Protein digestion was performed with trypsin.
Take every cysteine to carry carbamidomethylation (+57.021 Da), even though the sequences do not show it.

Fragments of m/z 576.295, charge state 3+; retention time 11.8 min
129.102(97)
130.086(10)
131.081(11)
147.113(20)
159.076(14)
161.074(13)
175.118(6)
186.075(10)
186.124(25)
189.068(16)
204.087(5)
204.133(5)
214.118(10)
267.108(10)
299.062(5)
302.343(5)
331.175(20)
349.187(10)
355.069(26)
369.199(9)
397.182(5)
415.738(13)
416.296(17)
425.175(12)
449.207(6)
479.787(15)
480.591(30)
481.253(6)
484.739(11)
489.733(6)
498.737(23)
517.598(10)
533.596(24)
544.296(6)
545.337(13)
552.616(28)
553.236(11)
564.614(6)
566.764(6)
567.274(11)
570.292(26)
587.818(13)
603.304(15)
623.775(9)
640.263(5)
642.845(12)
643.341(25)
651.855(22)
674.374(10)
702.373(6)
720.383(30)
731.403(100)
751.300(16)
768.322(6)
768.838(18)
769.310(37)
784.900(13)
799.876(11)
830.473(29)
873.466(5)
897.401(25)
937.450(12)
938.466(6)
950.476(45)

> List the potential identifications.
ASEHQSEKVGEEIRK [very strong, 99%]

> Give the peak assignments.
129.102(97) [y1-H2O]
130.086(10) [y1-NH3]
131.081(11) [a2]
147.113(20) [y1]
159.076(14) [b2]
161.074(13) [unassigned]
175.118(6) [unassigned]
186.075(10) [unassigned]
186.124(25) [unassigned]
189.068(16) [unassigned]
204.087(5) [b4-H2O²⁺]
204.133(5) [unassigned]
214.118(10) [unassigned]
267.108(10) [int. EH]
299.062(5) [unassigned]
302.343(5) [unassigned]
331.175(20) [unassigned]
349.187(10) [unassigned]
355.069(26) [unassigned]
369.199(9) [unassigned]
397.182(5) [a4]
415.738(13) [y7²⁺]
416.296(17) [y3]
425.175(12) [b4]
449.207(6) [b8²⁺]
479.787(15) [y8²⁺]
480.591(30) [y12³⁺]
481.253(6) [unassigned]
484.739(11) [unassigned]
489.733(6) [b9-H2O²⁺]
498.737(23) [b9²⁺]
517.598(10) [unassigned]
533.596(24) [unassigned]
544.296(6) [unassigned]
545.337(13) [y4]
552.616(28) [y14³⁺]
553.236(11) [b5]
564.614(6) [unassigned]
566.764(6) [unassigned]
567.274(11) [unassigned]
570.292(26) [p-H2O³⁺]
587.818(13) [y10²⁺]
603.304(15) [unassigned]
623.775(9) [unassigned]
640.263(5) [b6]
642.845(12) [y11-H2O²⁺]
643.341(25) [y11-NH3²⁺]
651.855(22) [y11²⁺]
674.374(10) [y5]
702.373(6) [unassigned]
720.383(30) [y12²⁺]
731.403(100) [y6]
751.300(16) [b7-H2O]
768.322(6) [unassigned]
768.838(18) [unassigned]
769.310(37) [b7]
784.900(13) [y13²⁺]
799.876(11) [unassigned]
830.473(29) [y7]
873.466(5) [unassigned]
897.401(25) [b8]
937.450(12) [unassigned]
938.466(6) [unassigned]
950.476(45) [unassigned]